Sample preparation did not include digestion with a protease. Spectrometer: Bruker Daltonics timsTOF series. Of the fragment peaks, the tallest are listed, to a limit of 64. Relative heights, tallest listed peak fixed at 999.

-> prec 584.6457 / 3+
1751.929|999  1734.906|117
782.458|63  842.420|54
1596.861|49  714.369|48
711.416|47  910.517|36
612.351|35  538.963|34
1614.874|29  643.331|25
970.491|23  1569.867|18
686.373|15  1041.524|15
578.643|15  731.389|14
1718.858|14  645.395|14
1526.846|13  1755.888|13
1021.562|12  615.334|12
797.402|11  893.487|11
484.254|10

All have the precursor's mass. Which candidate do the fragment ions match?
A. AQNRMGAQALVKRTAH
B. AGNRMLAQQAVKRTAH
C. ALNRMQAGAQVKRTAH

Choice B (AGNRMLAQQAVKRTAH). Ion types: b and y; matched: 5 for A, 11 for B and 8 for C.

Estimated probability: 0.99
Fragment ions: 1751.93 (precursor); 782.46 (y7); 842.42 (b8); 1596.86 (b15); 714.37 (b7); 711.42 (y6); 910.52 (y8); 612.35 (y5); 643.33 (b6); 970.49 (b9); 686.37 (a7); 1041.52 (b10); 578.64 (precursor-H2O 3+); 1021.56 (y9-NH3); 615.33 (a6); 893.49 (y8-NH3); 484.25 (y4)